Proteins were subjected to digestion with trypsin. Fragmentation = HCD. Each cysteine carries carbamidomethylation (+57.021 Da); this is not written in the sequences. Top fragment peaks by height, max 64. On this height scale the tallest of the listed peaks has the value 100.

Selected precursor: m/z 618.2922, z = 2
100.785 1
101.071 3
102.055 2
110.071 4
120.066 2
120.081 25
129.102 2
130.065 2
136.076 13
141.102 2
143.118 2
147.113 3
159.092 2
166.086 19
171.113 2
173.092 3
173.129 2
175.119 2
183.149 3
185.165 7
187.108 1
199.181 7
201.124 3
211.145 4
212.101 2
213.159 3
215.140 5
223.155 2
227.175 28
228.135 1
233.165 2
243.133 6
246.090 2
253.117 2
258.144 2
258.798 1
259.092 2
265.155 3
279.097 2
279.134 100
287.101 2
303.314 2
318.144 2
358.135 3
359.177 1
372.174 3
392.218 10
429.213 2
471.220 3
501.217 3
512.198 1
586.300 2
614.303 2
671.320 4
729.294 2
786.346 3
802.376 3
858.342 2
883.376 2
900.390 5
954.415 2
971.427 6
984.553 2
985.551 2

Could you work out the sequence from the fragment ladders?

Neutral precursor mass: 1234.570 Da, from m/z 618.2922 at charge 2+.

b series read N-terminus first; origin at a proton (1.007):
b2 243.133: +242.126 = a gap that may be E + L/I, or K + N (this step gives no order)
b3 372.174: +129.041 = E
b4 501.217: +129.043 = E
b5 614.303: +113.086 = L/I
b6 671.320: +57.017 = G
b7 786.346: +115.026 = D
b8 900.390: +114.044 = N
b9 971.427: +71.037 = A
Difference between MH+ less water and the last b ion: 246.14 = a gap that may be F + V (this step gives no order)

From these steps alone: <gap 242.126>EELGDNA<gap 246.14>. Read L as L or I.

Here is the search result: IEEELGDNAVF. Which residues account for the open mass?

Gap 242.126 -> IE (242.127)
Gap 246.14 -> VF (246.137)
Total: 1234.572 Da calculated, 1234.570 Da from the precursor.

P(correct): 99%
Peak identities: Imm-E (102.055), Imm-F (120.081), y1 (166.086), a2 (215.140), b2 (243.133), y2 (265.155), internal GDNA (358.135), b3 (372.174), b4 (501.217), b5 (614.303), b6 (671.320), b7 (786.346), b8-NH3 (883.376), b8 (900.390), b9 (971.427)